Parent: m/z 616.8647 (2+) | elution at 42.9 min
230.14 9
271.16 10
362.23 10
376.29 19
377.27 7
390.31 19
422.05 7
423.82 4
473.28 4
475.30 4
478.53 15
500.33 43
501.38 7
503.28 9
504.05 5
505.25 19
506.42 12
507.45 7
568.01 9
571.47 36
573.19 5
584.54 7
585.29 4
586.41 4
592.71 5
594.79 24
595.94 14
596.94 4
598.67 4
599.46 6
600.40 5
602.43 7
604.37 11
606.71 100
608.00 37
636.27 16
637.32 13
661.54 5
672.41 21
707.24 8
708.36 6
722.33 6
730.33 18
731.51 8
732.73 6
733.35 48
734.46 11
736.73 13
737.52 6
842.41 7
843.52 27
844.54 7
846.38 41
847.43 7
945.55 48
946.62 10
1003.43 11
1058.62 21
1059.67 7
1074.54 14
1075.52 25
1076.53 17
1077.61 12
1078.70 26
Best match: (tmt)-C(cam)ITELVLR (confidence 0.99)
PTMs: a TMT 6/10/11-plex tag on the N-terminus and carbamidomethylation on C1
Calculated mass: 1231.7161 Da
Mass error: -1.0 ppm
Explained intensity: 43%
Protein match: Ras-related protein Rab-35 (RAB35, Q15286)
Measured neutral mass: 1231.715 Da
Order taken from the database: none
Peaks accounted for: 500.33 is y4, 730.33 is y6, 843.52 is y7, 390.31 is b1, 503.28 is b2, 604.37 is b3, 733.35 is b4, 846.38 is b5, 945.55 is b6, 1058.62 is b7, 271.16 is y2-NH3, 586.41 is b3-H2O, 362.23 is a1, 475.30 is a2, 608.00 is parent-H2O 2+, 501.38 is y4 isotope, 731.51 is y6 isotope, 734.46 is b4 isotope, 844.54 is y7 isotope, 847.43 is b5 isotope, 946.62 is b6 isotope, 1059.67 is b7 isotope

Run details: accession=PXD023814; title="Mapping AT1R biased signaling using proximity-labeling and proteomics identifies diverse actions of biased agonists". Material from Homo sapiens was analysed. Sample details: material: cells (streptavidin-enriched proximity-labeled proteins); genotype: doxycycline-inducible AT1R-APEX overexpression; extract: biotin-streptavidin enrichment; method: TMT multiplexed labeling, Orbitrap. Digestion protease: trypsin. The experiment used CID for fragmentation. Fragment tolerance: 0.5 m/z.